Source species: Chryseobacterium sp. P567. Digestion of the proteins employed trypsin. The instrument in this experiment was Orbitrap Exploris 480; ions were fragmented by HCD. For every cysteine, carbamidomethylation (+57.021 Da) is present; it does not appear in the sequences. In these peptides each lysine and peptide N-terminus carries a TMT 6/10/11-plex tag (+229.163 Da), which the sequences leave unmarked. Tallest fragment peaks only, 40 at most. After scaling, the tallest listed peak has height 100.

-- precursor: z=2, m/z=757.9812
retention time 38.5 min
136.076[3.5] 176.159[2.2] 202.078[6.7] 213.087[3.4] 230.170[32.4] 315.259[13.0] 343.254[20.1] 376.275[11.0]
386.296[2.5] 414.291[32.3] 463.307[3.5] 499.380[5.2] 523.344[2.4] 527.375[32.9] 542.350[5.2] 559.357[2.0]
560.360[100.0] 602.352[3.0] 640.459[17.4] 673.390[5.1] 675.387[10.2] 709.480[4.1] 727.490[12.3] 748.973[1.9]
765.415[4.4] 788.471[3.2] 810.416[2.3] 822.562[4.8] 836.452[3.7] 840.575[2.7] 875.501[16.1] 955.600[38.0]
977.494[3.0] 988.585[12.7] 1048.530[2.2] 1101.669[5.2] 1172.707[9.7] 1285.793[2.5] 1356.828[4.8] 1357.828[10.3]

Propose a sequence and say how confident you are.
IAIISIDPSK (confidence 0.99)

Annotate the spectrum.
y(1) = 376.28, y(2) = 463.31, y(3) = 560.36, y(4) = 675.39, y(5) = 788.47, y(6) = 875.50, y(7) = 988.59, y(8) = 1101.67, y(9) = 1172.71, b(1) = 343.25, b(2) = 414.29, b(3) = 527.38, b(4) = 640.46, b(5) = 727.49, b(6) = 840.58, b(7) = 955.60, y(3)-H2O = 542.35, b(5)-H2O = 709.48, b(6)-H2O = 822.56, a(1) = 315.26, a(2) = 386.30, a(3) = 499.38, parent-H2O(2+) = 748.97, internal DP = 213.09, intact tag = 230.17